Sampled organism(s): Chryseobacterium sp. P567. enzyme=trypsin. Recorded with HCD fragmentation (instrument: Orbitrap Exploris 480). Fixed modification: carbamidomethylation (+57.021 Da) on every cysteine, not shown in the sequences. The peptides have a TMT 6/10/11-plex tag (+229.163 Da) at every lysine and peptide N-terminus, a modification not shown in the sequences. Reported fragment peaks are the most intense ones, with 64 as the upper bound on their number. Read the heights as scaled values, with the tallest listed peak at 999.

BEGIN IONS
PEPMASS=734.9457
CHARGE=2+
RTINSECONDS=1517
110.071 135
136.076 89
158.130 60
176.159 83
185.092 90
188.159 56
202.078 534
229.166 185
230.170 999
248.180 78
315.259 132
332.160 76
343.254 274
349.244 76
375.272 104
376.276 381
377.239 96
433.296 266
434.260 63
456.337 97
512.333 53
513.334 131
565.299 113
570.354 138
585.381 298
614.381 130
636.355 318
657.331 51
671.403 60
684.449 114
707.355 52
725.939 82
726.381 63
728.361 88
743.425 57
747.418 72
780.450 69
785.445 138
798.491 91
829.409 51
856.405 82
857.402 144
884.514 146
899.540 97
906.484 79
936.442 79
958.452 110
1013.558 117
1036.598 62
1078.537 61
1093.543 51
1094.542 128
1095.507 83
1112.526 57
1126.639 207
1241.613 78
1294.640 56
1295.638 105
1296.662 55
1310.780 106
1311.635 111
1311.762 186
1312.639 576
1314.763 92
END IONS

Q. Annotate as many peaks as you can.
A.
* 376.276 = y1 +K
* 433.296 = y2 +G
* 570.354 = y3 +H
* 671.403 = y4 +T
* 785.445 = y5 +N
* 884.514 = y6 +V
* 1013.558 = y7 +E
* 1126.639 = y8 +L
* 343.254 = b1 +I
* 456.337 = b2 +L
* 585.381 = b3 +E
* 684.449 = b4 +V
* 798.491 = b5 +N
* 899.540 = b6 +T
* 1036.598 = b7 +H
* 315.259 = a1
* 725.939 = prec-H2O^2+
* 110.071 = immonium H
* 230.170 = whole tag

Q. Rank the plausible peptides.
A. ILEVNTHGK, probability 99%
Looks chimeric with: FGMYETHK/2 at m/z 735.89, with b2 434.260, y2 513.334, b3 565.299, y3 614.381, b4 728.361, y4 743.425, b5 857.402, y5 906.484, b6 958.452, y7 1094.542, b7 1095.507